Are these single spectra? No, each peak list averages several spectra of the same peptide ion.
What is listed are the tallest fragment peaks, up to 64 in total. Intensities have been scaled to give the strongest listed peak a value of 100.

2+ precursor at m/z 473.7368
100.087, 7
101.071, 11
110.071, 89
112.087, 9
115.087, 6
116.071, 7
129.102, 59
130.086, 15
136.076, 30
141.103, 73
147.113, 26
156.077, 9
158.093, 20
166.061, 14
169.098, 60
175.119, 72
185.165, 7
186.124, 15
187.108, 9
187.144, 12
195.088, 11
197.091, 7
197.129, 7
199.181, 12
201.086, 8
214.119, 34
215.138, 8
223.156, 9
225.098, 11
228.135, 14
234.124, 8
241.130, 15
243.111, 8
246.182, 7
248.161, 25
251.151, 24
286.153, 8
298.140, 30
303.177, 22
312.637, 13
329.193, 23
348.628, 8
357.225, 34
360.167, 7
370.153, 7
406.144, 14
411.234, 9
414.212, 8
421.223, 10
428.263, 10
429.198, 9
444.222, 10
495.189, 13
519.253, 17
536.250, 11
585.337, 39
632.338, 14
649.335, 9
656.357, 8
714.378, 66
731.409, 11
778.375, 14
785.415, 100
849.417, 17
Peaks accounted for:
y1: 175.119
y3: 421.223
y4: 536.250
y5: 649.335
y6: 778.375
y7: 849.417
b2: 169.098
b3: 298.140
y1-NH3: 158.093
y3-CH4SO: 357.225
y5-CH4SO: 585.337
y6-CH4SO: 714.378
y7-CH4SO: 785.415
a2: 141.103
internal AEID: 429.198
Imm-R-NH3: 112.087
Match: PAEIDVM(+15.99)R
Match confidence: 99%
Mods: oxidation on M7; Backbone bonds with an ion: 6 of 7; Organism: Escherichia coli; Residues the ladder does not order: V6-M7

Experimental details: The sample originates from Escherichia coli. Fragmentation was carried out by HCD.